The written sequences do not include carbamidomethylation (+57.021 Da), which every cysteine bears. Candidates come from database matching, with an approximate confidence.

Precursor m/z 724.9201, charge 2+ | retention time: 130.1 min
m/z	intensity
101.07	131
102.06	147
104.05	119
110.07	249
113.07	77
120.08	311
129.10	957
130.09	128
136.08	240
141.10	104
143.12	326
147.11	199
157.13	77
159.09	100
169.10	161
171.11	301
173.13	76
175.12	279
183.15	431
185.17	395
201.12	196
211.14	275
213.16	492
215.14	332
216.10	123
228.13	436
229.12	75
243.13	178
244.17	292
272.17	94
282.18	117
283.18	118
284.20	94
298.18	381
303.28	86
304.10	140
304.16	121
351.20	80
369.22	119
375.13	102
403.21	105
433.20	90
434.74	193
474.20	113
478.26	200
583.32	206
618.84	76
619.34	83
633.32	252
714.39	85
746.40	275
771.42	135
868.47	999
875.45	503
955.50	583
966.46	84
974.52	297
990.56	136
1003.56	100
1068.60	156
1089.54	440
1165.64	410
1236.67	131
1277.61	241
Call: LVAPISPGPLTPMR
Confidence: very high, 99%
Chemical formula: C66H113N17O17S | Bond coverage: 9 of 13 | Source protein: Microtubule-associated protein 2 (MAP2, P11137)
Interpreted peaks: Imm-M at 104.05, y1 at 175.12, a2 at 185.17, b2 at 213.16, internal API at 282.18, b3 at 284.20, internal PIS at 298.18, internal APIS at 369.22, y3 at 403.21, y8^2 at 434.74, y9^2 at 478.26, y11^2 at 583.32, y12^2 at 618.84, y12^2 iso1 at 619.34, y6 at 714.39, y7 at 771.42, y8 at 868.47, y9 at 955.50, y10 at 1068.60, y11 at 1165.64, y12 at 1236.67

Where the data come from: The sample was taken from Homo sapiens. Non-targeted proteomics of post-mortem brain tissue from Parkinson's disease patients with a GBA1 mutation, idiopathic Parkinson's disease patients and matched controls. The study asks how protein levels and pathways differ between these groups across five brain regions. Experimental condition: material: brain tissue; clinical group: idiopathic Parkinson's disease. Digestion protease: trypsin. Fragmentation: HCD; instrument: Q Exactive HF.